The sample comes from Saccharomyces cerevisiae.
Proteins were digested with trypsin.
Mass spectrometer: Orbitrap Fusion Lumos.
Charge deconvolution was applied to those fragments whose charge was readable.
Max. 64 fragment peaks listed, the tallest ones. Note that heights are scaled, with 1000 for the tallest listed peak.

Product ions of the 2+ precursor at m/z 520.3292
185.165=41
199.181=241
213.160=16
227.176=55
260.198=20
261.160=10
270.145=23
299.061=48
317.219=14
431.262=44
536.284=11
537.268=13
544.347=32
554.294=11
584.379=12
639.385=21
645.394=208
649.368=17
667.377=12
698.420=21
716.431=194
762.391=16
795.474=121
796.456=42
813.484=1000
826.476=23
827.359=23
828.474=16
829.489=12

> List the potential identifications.
1) IIPATINGLK: confident

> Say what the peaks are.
{"a2": 199.181, "b2": 227.176, "y2": 260.198, "int. PAT": 270.145, "y3": 317.219, "y4": 431.262, "y5": 544.347, "int. PATING": 554.294, "y6": 645.394, "y7-H2O": 698.420, "y7": 716.431, "y8-H2O": 795.474, "y8-NH3": 796.456, "y8": 813.484}

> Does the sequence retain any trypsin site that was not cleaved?
No missed cleavages.

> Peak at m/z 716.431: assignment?
The peak at m/z 716.431 is assigned to y7, which represents the last 7 residues (ATINGLK), charge 1+.